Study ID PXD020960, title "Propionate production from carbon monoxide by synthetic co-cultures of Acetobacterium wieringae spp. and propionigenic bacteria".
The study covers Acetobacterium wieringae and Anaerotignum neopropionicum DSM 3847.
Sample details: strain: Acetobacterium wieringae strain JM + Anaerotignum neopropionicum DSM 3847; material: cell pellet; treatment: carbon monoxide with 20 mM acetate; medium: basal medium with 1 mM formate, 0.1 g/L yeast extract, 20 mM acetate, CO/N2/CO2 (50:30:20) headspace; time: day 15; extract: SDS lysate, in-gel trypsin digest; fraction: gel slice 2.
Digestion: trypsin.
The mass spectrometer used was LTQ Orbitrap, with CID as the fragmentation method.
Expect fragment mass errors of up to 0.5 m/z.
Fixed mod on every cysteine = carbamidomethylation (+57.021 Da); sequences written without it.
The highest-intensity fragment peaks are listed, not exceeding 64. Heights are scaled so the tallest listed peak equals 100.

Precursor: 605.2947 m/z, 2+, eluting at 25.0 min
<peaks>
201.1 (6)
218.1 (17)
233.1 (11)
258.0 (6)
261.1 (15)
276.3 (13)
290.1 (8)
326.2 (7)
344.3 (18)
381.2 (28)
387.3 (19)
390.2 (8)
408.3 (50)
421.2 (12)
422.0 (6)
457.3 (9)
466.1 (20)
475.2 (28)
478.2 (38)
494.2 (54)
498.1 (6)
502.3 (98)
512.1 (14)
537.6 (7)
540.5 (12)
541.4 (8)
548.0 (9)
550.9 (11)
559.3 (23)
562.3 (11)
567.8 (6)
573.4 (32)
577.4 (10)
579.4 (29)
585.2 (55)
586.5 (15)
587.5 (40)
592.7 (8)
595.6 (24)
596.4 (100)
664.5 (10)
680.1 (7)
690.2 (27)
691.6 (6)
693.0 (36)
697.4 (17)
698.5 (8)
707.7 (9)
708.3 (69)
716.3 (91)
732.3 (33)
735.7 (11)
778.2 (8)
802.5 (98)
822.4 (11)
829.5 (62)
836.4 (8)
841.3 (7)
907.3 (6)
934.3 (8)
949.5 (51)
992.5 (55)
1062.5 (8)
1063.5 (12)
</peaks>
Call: GCYILTPEEK (0.99)
Modified residues: only the fixed ones | Calculated mass: 1208.5747 Da | Precursor error: +0.1 ppm | Explained intensity: 42% | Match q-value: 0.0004 | Precursor neutral mass: 1208.575 Da
Ion assignments:
b2: 218.1
y2-H2O: 258.0
y2: 276.3
b3: 381.2
a4: 466.1
b4: 494.2
y4: 502.3
y9-H2O^2: 567.8
p-H2O^2: 596.4
b6-H2O: 690.2
b6: 708.3
y6: 716.3
y7: 829.5
y8: 992.5
b9: 1063.5